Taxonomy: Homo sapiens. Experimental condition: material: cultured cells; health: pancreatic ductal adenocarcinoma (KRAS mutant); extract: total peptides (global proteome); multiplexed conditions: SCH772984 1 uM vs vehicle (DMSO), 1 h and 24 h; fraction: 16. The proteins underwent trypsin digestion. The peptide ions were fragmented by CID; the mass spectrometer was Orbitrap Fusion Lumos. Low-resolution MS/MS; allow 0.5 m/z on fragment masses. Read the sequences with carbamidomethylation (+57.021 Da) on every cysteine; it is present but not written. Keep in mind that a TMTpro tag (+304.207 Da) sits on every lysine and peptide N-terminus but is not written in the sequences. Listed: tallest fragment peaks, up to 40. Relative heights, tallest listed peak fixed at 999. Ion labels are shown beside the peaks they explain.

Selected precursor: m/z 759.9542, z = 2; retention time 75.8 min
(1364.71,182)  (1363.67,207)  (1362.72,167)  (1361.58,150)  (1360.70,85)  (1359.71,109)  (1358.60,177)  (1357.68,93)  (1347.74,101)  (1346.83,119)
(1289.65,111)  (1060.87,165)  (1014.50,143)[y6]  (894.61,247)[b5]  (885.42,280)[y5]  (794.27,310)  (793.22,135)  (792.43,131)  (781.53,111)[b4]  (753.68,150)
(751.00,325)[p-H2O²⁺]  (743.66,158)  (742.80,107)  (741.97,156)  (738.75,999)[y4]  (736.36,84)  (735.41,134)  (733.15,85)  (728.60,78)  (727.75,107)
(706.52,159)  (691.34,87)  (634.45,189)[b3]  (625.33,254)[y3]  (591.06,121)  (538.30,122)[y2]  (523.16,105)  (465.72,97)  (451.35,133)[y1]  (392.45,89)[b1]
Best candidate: SIEFLSSK
Posterior probability: 99%
Mass error: -0.8 ppm
Matched intensity: 43%
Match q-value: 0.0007